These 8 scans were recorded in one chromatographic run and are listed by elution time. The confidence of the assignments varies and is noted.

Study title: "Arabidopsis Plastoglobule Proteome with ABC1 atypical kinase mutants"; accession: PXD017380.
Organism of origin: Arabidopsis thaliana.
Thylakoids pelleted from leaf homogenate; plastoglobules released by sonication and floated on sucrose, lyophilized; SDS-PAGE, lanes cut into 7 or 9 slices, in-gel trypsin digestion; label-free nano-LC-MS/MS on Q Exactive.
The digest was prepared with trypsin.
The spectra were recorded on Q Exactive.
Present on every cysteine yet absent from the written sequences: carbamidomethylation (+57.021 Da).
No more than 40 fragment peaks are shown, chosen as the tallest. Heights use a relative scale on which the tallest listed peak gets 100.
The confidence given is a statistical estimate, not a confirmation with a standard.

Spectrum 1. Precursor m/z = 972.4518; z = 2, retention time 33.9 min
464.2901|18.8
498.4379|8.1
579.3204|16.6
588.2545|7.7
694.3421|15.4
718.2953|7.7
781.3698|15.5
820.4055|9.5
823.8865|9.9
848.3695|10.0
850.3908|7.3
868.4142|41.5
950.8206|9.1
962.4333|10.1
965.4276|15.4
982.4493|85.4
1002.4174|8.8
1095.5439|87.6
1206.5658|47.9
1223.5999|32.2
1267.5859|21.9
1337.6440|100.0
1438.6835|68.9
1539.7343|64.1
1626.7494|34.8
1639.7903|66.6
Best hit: MNASTTNQLNSSDDFLGK picked at isotope +1
Confidence: very high, 99%
Modified residues: none
Chemical formula: C79H127N23O32S
Share of listed intensity explained: 82%
Species: Arabidopsis thaliana
Order not shown by the fragments: M1-A3, F15-K18
Assigned peaks:
464.29 → y4
579.32 → y5
588.25 → b6-H2O
694.34 → y6
781.37 → y7
848.37 → b8
850.39 → y8-H2O
868.41 → y8
965.43 → y9-NH3
982.45 → y9
1095.54 → y10
1206.57 → y11-NH3
1223.60 → y11
1337.64 → y12
1438.68 → y13
1539.73 → y14
1626.75 → y15

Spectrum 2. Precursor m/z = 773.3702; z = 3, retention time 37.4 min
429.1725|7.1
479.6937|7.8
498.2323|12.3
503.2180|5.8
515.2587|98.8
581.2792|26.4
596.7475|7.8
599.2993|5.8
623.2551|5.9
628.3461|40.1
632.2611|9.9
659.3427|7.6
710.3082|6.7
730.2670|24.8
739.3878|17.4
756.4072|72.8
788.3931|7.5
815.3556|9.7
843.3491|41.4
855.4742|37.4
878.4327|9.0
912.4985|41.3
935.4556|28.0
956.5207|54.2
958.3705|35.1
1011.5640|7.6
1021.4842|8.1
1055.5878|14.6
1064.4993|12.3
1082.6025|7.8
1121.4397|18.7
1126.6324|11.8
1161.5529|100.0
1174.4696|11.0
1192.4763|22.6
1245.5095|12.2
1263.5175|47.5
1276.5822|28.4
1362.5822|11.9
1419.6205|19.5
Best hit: FKEEDGIDYAAVTVQLPGGER and an aluminium ion in place of three protons (+23.958 Da), position not fixed by the fragments
Confidence: high, 90%
Assigned peaks:
429.17 → b3
479.69 → b8^2
498.23 → y5-NH3
515.26 → y5
596.75 → b10^2
623.26 → b11-H2O^2
628.35 → y6
632.26 → b11^2
730.27 → b6
756.41 → y7
815.36 → a7
843.35 → b7
855.47 → y8
956.52 → y9
958.37 → b8
1055.59 → y10
1121.44 → b9
1126.63 → y11
1174.47 → b10-H2O
1192.48 → b10
1245.51 → b11-H2O
1263.52 → b11
1362.58 → b12

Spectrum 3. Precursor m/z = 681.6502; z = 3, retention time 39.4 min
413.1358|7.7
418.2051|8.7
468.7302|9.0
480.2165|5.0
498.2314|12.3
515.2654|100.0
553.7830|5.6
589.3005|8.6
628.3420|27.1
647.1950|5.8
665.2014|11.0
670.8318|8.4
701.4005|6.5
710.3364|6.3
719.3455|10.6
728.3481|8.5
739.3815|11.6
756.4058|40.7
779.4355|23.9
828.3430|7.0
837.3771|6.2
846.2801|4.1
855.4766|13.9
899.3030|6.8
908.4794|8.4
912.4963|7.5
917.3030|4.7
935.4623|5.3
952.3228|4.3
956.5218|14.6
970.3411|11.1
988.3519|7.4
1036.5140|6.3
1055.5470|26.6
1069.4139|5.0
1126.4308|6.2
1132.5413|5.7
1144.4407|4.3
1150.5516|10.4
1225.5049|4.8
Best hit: EEDGIDYAAVTVQLPGGER + an aluminium ion in place of three protons (+23.958 Da) (site open)
Confidence: high, 90%
Assigned peaks:
418.21 → y4
498.23 → y5-NH3
515.27 → y5
628.34 → y6
665.20 → b6-H2O
739.38 → y7-NH3
756.41 → y7
846.28 → b7
855.48 → y8
899.30 → b8-H2O
917.30 → b8
956.52 → y9
970.34 → b9-H2O
988.35 → b9
1069.41 → b10-H2O

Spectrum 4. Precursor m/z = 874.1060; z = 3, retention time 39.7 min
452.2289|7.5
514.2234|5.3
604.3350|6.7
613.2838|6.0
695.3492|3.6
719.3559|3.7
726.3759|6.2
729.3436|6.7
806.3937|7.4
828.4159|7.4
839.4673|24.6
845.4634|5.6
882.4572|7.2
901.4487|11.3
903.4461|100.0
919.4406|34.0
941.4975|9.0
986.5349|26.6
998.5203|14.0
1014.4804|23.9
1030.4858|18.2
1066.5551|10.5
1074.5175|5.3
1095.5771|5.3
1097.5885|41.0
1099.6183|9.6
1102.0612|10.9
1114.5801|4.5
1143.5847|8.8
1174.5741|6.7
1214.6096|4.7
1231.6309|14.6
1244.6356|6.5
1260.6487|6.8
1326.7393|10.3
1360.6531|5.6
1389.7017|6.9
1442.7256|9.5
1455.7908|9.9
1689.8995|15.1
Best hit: none found

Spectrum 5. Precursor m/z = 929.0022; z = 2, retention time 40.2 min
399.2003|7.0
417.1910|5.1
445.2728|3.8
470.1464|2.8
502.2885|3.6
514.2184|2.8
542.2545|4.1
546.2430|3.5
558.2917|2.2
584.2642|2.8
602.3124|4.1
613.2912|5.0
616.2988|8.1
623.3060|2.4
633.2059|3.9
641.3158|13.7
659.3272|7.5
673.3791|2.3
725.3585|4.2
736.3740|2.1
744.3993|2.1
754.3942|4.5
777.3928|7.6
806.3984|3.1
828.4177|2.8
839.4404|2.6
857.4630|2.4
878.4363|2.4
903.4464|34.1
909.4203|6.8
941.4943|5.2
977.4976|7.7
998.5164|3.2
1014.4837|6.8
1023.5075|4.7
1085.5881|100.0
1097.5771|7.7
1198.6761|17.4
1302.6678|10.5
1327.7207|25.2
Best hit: LTDSIEIPESVEVLGQK
Confidence: high, 90%
Modified residues: none
Chemical formula: C81H137N19O30
Share of listed intensity explained: 53%
Cleavage: one end was not made by the enzyme
Order not shown by the fragments: L1-S4, P8-E9, S10-V11, E12-V13, L14-K17
Assigned peaks:
417.19 → b4
445.27 → y4
641.32 → b6-H2O
659.33 → b6
673.38 → y6
754.39 → b7-H2O
998.52 → b9
1085.59 → y10
1198.68 → y11
1327.72 → y12

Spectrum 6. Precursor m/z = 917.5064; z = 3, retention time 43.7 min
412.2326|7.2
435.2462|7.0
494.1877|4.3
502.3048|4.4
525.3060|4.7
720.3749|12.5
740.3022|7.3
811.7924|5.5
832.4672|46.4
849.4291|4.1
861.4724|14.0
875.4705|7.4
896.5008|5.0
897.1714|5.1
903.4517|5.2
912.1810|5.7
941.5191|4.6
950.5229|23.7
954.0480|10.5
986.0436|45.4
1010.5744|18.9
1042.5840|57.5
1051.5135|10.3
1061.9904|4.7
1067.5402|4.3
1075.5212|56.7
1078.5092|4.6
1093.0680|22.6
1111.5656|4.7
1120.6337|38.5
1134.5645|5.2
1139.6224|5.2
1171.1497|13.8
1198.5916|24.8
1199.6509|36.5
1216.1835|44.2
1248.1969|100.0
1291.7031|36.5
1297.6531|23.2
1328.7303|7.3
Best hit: PASPGTGVIAGGAVRIVLEM[+15.9949]AGVENALGK
Confidence: high, 90%
Modified residues: oxidation on M20
Chemical formula: C119H204N34O38S
Share of listed intensity explained: 59%
Order not shown by the fragments: P1-A2, G7-V8, G11-R15, I16-L18, E19-E24, N25-K29
Assigned peaks:
502.30 → y5
525.31 → int PGTGVI
832.47 → y26^3
861.47 → y27^3
941.52 → y19-H2O^2
950.52 → y19^2
954.05 → y20-CH4SO^2
986.04 → y20^2
1042.58 → y21^2
1120.63 → y23^2
1134.56 → y11
1171.15 → y24^2
1199.65 → y25^2
1248.20 → y26^2
1291.70 → b15

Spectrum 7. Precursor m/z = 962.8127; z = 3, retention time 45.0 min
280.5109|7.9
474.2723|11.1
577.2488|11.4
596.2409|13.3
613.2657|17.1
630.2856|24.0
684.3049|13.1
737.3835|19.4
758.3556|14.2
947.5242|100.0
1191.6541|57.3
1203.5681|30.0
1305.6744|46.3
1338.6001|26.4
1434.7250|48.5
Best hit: TVGSTGMAAGQYVDLEGGPFPLSFVQEK picked at isotope +1
Confidence: low, 60%
Assigned peaks:
474.27 → y8^2
737.38 → y6
758.36 → b9-H2O
947.52 → y8
1191.65 → y10
1305.67 → y12
1338.60 → b14
1434.73 → y13

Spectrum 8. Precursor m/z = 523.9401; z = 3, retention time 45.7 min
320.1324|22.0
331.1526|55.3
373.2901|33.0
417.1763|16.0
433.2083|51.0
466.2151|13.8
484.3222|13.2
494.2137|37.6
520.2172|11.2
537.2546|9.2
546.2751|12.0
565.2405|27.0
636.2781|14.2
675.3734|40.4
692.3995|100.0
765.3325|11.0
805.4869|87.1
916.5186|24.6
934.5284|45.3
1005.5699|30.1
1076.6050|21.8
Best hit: MAQYAAELW[+3.9949]ELLK
Confidence: low, 40%
Assigned peaks:
373.29 → y3
433.21 → int ELW[+3.9949]
466.22 → a4
484.32 → y4-H2O
494.21 → b4
537.25 → a5
565.24 → b5
636.28 → b6
675.37 → y5-NH3
692.40 → y5
765.33 → b7
805.49 → y6
916.52 → y7-H2O
934.53 → y7
1005.57 → y8
1076.61 → y9